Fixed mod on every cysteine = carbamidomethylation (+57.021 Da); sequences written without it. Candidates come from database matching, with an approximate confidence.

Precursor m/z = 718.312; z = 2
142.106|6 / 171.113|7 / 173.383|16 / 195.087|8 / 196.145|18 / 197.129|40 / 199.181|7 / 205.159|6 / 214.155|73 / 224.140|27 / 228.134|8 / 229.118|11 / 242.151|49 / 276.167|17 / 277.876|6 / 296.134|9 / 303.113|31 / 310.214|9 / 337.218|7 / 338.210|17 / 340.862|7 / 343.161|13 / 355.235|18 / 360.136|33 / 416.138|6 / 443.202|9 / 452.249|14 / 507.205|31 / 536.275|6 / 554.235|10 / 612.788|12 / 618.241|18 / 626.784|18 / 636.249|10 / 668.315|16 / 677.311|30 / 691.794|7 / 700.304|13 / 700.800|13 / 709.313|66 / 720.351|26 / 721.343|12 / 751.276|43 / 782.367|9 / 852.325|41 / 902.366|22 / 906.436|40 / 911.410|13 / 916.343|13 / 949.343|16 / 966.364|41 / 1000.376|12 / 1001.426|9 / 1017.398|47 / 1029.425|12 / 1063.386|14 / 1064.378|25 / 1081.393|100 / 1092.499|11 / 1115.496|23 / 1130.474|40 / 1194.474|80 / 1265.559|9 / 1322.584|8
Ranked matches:
1. QLIDNTDEFGHM(ox)	very likely
2. QLIDNTDEFGH(ox)M	long shot
Mods: oxidation on M12
Chemical formula: C60H90N16O23S
Cleavages seen: 9 of 11
From protein: Uncharacterized protein (FEAC_07730, A0A0D8FWN4)
Organism: Ferrimicrobium acidiphilum
Fragment ions (first sequence): {"GH internal": 195.087, "a2": 214.155, "b2-18": 224.140, "ID internal": 229.118, "b2": 242.151, "y3-64": 296.134, "y2": 303.113, "b3-17": 338.210, "IDN internal": 343.161, "b3": 355.235, "y3": 360.136, "y4-64": 443.202, "b4-18": 452.249, "y4": 507.205, "y5-18": 618.241, "b11-18^2": 626.784, "y5": 636.249, "precursor-18^2": 709.313, "y6": 751.276, "b7-18": 782.367, "y7": 852.325, "y8-64": 902.366, "b8-18": 911.410, "y8-17": 949.343, "y8": 966.364, "y9-64": 1017.398, "y9-18": 1063.386, "y9-17": 1064.378, "y9": 1081.393, "b10-18": 1115.496, "y10-64": 1130.474, "y10": 1194.474}

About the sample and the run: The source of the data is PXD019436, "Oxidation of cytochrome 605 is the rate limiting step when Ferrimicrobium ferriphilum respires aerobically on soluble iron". The origin of the sample is Ferrimicrobium acidiphilum DSM 19497. Experimental condition: strain: DSM 19497; material: cells. The digesting enzyme was trypsin. How were the spectra acquired? On Orbitrap Fusion, using HCD.